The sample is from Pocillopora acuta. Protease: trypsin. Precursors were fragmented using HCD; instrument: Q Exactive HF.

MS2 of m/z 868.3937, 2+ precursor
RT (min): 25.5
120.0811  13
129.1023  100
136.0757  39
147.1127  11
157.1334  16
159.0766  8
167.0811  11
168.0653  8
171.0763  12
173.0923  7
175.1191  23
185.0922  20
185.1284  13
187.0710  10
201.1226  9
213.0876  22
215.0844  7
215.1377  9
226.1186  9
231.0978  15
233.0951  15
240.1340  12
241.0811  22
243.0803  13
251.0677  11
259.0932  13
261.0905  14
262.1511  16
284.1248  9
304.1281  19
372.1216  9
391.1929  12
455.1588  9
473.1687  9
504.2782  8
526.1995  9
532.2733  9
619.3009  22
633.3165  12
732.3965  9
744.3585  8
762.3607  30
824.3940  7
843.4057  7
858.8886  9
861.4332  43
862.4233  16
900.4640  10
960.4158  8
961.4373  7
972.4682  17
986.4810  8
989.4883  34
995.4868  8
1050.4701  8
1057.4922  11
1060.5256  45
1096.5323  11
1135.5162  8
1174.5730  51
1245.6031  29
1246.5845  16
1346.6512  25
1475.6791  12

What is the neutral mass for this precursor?
It comes to 1734.773 Da, via (m/z − 1.00728) × 2.

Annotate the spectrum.
175.1191 [y1] | 262.1511 [y2] | 391.1929 [y3] | 504.2782 [y4] | 633.3165 [y5] | 762.3607 [y6] | 861.4332 [y7] | 989.4883 [y8] | 1060.5256 [y9] | 1174.5730 [y10] | 1245.6031 [y11] | 1346.6512 [y12] | 1475.6791 [y13] | 261.0905 [b2] | 744.3585 [y6-H2O] | 972.4682 [y8-NH3] | 243.0803 [b2-H2O] | 372.1216 [b3-H2O] | 473.1687 [b4-H2O] | 233.0951 [a2] | 173.0923 [internal TA] | 213.0876 [internal ET-H2O] | 231.0978 [internal ET] | 241.0811 [internal EE-H2O] | 259.0932 [internal EE]

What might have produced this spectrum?
EMETANAQVEELESR (very high)